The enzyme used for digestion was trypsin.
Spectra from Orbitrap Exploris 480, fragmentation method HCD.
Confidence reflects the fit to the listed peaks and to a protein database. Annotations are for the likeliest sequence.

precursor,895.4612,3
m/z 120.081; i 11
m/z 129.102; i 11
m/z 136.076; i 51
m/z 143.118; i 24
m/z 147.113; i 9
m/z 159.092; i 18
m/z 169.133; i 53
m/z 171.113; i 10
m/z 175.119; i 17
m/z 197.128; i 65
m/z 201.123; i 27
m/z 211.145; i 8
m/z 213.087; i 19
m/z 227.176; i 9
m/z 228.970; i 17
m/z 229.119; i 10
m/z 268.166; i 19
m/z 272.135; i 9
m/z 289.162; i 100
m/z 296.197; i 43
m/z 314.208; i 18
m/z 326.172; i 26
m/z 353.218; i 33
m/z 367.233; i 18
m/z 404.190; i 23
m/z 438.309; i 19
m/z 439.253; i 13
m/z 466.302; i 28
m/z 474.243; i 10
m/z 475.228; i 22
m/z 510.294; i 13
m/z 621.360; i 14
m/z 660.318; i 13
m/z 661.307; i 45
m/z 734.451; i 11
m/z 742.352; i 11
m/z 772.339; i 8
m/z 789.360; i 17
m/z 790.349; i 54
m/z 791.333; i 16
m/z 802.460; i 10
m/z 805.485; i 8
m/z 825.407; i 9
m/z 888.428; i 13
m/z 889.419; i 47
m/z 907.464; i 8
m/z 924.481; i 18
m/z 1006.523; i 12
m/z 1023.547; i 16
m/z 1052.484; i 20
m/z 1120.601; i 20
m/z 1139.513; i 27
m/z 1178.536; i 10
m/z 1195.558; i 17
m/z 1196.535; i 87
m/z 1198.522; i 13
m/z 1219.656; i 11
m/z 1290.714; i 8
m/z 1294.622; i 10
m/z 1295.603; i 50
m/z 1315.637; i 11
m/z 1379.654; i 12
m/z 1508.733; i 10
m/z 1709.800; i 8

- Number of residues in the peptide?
  The peptide is 26 residues long.

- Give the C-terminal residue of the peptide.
  Arginine [R].

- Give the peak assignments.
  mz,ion
136.076,imm Y
143.118,a2
159.092,imm W
169.133,internal PV-CO
171.113,b2
175.119,y1
197.128,internal PV
201.123,internal DI-CO
211.145,internal IP
213.087,internal PD
227.176,internal IL
229.119,internal DI
268.166,b3
272.135,y2-NH3
289.162,y2
296.197,internal PVV
326.172,internal PDI
367.233,b4
404.190,y3
438.309,a5
439.253,internal PDIL
466.302,b5
475.228,y4
510.294,internal PDILA
621.360,internal PVVPDI
661.307,y5
772.339,y6-H2O
790.349,y6
889.419,y7
1052.484,y8
1139.513,y9
1178.536,y10-H2O
1196.535,y10
1290.714,b14
1295.603,y11
1709.800,y16

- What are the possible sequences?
  GIPVVPDILANSGGVVGSYVEWAN[Deamidated]NR
Match confidence: very strong

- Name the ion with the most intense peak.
  The ion at m/z 289.162 is y2, corresponding to the last 2 residues (NR), charge 1+.

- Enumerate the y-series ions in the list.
  y1, y2, y3, y4, y5, y6, y7, y8, y9, y10, y11 and y16.

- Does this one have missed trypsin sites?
  Zero.

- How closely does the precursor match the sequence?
  The deviation from the calculated m/z of 895.4608 is +0.4 ppm.